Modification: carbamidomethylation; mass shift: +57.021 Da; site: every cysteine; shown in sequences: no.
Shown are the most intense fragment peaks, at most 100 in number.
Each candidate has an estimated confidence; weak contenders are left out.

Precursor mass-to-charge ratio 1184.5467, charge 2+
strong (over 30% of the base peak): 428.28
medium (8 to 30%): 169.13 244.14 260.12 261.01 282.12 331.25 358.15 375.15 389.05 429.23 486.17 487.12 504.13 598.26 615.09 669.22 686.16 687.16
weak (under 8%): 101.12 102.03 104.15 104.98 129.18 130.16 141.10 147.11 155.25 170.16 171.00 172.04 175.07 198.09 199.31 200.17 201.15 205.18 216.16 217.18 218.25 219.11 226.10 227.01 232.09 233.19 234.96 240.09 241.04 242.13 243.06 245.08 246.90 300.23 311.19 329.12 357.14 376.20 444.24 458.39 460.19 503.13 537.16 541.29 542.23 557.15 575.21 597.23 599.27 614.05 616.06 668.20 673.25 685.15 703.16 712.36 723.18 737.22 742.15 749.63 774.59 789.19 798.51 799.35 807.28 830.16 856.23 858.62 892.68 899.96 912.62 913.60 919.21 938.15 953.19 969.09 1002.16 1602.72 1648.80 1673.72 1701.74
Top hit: QDMEQAMTSSEM[+15.9949]ANSLGLPALK 55% / QDMEQAM[+15.9949]TSSEMANSLGLPALK 45%
Observed mass: 2367.079 Da
Peak assignments, taking the likeliest candidate:
ion	m/z
a1	101.12
imm. M	104.15
y1-H2O	129.18
y1	147.11
a2	216.16
b2-H2O	226.10
b2	244.14
y2	260.12
y3	331.25
b3-H2O	357.14
b3-NH3	358.15
b3	375.15
y4	428.28
y4 M+1	429.23
b4-H2O	486.17
b4	504.13
y5	541.29
y6	598.26
y6 M+1	599.27
b5-NH3	615.09
b5-NH3 M+1	616.06
b6-NH3	686.16
b6-NH3 M+1	687.16
b6	703.16
y8	798.51
y9	912.62
y9 M+1	913.60

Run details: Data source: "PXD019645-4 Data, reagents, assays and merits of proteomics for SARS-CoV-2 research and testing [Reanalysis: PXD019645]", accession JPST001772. enzyme=trypsin. MS instrument: Orbitrap Fusion Lumos. Expect fragment mass errors of up to 0.5 m/z.